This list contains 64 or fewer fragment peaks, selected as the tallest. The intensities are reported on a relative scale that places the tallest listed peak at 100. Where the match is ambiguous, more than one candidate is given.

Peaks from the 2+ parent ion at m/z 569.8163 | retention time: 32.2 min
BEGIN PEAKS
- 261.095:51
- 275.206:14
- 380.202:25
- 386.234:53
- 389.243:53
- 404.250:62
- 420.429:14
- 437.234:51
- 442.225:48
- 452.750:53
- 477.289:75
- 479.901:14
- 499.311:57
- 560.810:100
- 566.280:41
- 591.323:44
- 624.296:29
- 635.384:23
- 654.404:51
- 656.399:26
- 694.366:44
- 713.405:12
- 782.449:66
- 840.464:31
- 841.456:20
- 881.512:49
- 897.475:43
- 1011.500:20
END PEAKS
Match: QEVFFVNKK
ID confidence: 99%
Molecular formula: C54H83N13O14
Explained intensity: 26%
Source protein: Aldehyde oxidase (BKM63_20300, A0A1J7CFH1)
Organism: Flavobacterium johnsoniae
Measured neutral mass: 1137.618 Da
Residues whose order the peaks leave open: Q1-E2, F5-V6
Identified fragments:
mz,ion
275.21,y2+
389.24,y3+
635.38,y5+
782.45,y6+
881.51,y7+
560.81,parent-H2O++

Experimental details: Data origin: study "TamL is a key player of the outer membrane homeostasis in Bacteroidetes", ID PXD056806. The sample is from Flavobacterium johnsoniae. The digestion used trypsin. The peptides were measured on timsTOF Pro.